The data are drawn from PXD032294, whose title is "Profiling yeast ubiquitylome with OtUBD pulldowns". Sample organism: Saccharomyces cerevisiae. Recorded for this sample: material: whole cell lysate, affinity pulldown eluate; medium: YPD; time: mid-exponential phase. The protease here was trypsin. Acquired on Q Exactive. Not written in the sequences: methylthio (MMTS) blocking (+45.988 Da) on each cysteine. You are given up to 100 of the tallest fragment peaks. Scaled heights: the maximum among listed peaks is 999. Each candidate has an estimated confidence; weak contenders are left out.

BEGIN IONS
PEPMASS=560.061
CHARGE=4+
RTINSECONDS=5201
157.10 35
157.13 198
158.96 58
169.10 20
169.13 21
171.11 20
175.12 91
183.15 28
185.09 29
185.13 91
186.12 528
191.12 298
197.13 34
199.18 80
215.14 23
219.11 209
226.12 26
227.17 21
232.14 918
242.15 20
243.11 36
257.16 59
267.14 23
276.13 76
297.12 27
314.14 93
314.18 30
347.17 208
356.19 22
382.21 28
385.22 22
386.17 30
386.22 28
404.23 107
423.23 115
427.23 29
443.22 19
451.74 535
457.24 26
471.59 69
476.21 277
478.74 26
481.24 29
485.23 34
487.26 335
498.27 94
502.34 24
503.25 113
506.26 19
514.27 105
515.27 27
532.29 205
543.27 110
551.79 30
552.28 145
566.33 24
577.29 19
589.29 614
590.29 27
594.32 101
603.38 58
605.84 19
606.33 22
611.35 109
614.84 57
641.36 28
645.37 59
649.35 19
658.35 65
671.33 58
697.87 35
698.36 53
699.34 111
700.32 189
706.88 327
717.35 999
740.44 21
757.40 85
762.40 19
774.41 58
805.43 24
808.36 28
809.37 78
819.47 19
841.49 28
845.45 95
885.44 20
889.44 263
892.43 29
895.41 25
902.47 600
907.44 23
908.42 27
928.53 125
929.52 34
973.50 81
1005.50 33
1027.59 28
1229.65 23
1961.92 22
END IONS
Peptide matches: {"ALANQLLTPSSNVSTHTLNKK": 0.99}
Mods: none
Theoretical neutral mass: 2236.2175 Da
Intensity explained: 17%
Bond coverage: 13 of 20
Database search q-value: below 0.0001
Source protein: DNA-directed RNA polymerase I subunit RPA190 (RPA190, P10964)
Precursor neutral mass: 2236.215 Da
Residues the ladder does not order: A1-L2, A3-Q5, S11-N12, L18-K21
Explained peaks:
a2	157.13
b2	185.13
y13+++	471.59
b5-NH3	481.24
b5	498.27
y4	502.34
b6-NH3	594.32
y5	603.38
y11-H2O++	605.84
y11-NH3++	606.33
b6	611.35
y11++	614.84
y12-H2O++	649.35
y12++	658.35
y13-H2O++	697.87
y13-NH3++	698.36
y13++	706.88
y6	740.44
y14++	757.40
y15-NH3++	805.43
y7	841.49
y8	928.53
b19-NH3++	973.50
y9	1027.59